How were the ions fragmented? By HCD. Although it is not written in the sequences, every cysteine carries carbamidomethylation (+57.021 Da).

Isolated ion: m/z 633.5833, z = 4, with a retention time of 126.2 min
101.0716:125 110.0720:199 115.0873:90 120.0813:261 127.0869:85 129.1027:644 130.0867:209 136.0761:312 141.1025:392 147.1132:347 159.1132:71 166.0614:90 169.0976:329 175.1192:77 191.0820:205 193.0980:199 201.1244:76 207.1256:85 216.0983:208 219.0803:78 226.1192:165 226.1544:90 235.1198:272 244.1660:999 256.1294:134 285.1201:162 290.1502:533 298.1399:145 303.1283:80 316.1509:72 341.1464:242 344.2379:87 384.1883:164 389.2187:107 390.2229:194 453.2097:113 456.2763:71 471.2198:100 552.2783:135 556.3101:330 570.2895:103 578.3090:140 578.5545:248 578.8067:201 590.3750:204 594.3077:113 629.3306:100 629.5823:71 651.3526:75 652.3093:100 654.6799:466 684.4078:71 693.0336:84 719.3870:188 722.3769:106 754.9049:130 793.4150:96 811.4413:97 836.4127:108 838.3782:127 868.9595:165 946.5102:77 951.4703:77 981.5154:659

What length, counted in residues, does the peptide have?
Peptide length = 23 residues.

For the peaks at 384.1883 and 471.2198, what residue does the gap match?
Observed difference: 87.0315. Matching residue: serine (S). Residue mass: 87.0320.

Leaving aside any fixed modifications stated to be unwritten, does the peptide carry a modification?
Negative.

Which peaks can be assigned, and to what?
y1 at 147.1132, y12 2+ at 719.3870, y13 2+ at 754.9049, y14 2+ at 811.4413, y15 2+ at 868.9595, y17 2+ at 981.5154, y17 3+ at 654.6799, b2 at 169.0976, b3 at 256.1294, b4 at 384.1883, b5 at 471.2198, b6 at 570.2895, y1-H2O at 129.1027, y1-NH3 at 130.0867, b5-H2O at 453.2097, b6-H2O at 552.2783, a2 at 141.1025, parent-NH3 4+ at 629.3306, int SQS-H2O at 285.1201, int SQS at 303.1283, int PQD at 341.1464, immonium Q at 101.0716, immonium H at 110.0720, parent-NH3 4+ isotope at 629.5823

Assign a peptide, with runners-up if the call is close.
PASQSVPQDLAHIQERPASCIVK
Chance of being right: 99%

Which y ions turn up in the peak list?
y1, y12, y13, y14, y15 and y17.